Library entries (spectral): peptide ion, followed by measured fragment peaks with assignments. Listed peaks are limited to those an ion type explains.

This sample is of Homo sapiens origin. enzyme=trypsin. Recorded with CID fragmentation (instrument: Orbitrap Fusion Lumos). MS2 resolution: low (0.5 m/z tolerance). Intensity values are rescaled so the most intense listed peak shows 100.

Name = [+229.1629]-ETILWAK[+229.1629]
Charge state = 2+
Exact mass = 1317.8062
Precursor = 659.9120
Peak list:
331.27;13 a(1) / 359.24;28 b(1) / 376.26;58 y(1) / 447.33;100 y(2) / 460.33;34 b(2) / 545.39;17 a(3)
555.41;11 b(3)-H2O / 573.44;57 b(3) / 633.46;98 y(3) / 650.98;50 p-H2O²⁺ / 686.50;83 b(4) / 746.55;80 y(4)
859.65;29 y(5) / 872.60;48 b(5) / 960.68;50 y(6)
//
Est. probability: 99%

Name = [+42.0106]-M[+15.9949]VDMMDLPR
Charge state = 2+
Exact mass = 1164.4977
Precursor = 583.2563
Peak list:
190.11;26 b(1) / 272.16;67 y(2) / 289.18;11 b(2) / 376.28;14 a(3) / 385.29;25 y(3) / 404.18;18 b(3)
488.74;36 y(8)²⁺ / 500.33;33 y(4) / 535.21;35 b(4) / 574.37;62 p-H2O²⁺ / 631.39;43 y(5) / 666.27;23 b(5)
762.42;21 y(6) / 781.28;26 b(6) / 877.44;45 y(7) / 894.41;82 b(7) / 958.51;7 y(8)-H2O / 976.57;100 y(8)
977.59;6 y(8) iso1
//
Est. probability: 99%

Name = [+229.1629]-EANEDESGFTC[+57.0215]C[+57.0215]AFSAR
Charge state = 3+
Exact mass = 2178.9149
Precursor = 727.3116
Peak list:
246.16;9 y(2) / 333.21;55 y(3) / 436.27;7 y(7)²⁺ / 480.32;39 y(4) / 486.75;25 y(8)²⁺ / 522.25;29 b(8)-H2O²⁺
531.32;9 b(8)²⁺ / 551.36;29 y(5) / 560.33;13 y(9)²⁺ / 579.86;17 y(10)-H2O²⁺ / 588.82;12 y(10)²⁺ / 595.89;8 b(9)-H2O²⁺
604.85;33 b(9)²⁺ / 623.35;12 y(11)-H2O²⁺ / 632.37;18 y(11)²⁺ / 646.42;19 b(10)-H2O²⁺ / 655.34;58 b(10)²⁺ / 673.41;9 b(4)
711.39;35 y(6) / 712.49;7 y(6) iso1 / 788.40;12 b(5) / 815.36;8 b(12)²⁺ / 841.98;13 b(13)-H2O²⁺ / 850.92;42 b(13)²⁺
871.44;44 y(7) / 915.59;22 b(14)-H2O²⁺ / 917.47;34 b(6) / 918.52;13 b(6) iso1 / 924.47;100 b(14)²⁺ / 959.02;12 b(15)-H2O²⁺
968.03;26 b(15)²⁺ / 972.51;49 y(8) / 973.47;6 y(8) iso1 / 994.54;31 b(16)-H2O²⁺ / 1003.48;8 b(16)²⁺ / 1004.52;22 b(7)
1061.54;50 b(8) / 1119.57;6 y(9) / 1158.56;7 y(10)-H2O / 1176.58;6 y(10) / 1208.61;37 b(9) / 1309.62;9 b(10)
//
Est. probability: 99%

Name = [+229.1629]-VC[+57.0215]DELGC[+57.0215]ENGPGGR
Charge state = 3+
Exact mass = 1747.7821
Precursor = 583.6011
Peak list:
232.15;9 y(2) / 289.17;3 y(3) / 386.30;39 y(4) / 423.81;67 y(8)²⁺ / 443.38;93 y(5) / 444.36;6 y(5) iso1
452.27;100 y(9)²⁺ / 489.33;6 b(2) / 508.87;21 y(10)²⁺ / 523.33;8 b(7)-H2O²⁺ / 532.34;27 b(7)²⁺ / 540.34;10 y(6)-NH3
557.37;49 y(6) / 558.36;6 y(6) iso1 / 577.65;14 p-H2O³⁺ / 596.86;10 b(8)²⁺ / 604.32;6 b(3) / 653.88;13 b(9)²⁺
668.39;4 y(7)-H2O / 669.37;18 y(7)-NH3 / 673.41;10 b(10)-H2O²⁺ / 682.41;56 b(10)²⁺ / 686.41;31 y(7) / 687.43;8 y(7) iso1
733.42;68 b(4) / 734.41;7 b(4) iso1 / 750.66;9 b(12)-H2O²⁺ / 759.38;8 b(12)²⁺ / 788.00;7 b(13)²⁺ / 828.49;9 b(5)-H2O
846.54;93 b(5) or y(8) / 885.44;11 y(9)-H2O or b(6)-H2O / 886.42;14 y(9)-NH3 / 903.53;67 b(6) or y(9) / 1063.57;12 b(7) / 1192.55;4 b(8)
//
Est. probability: 99%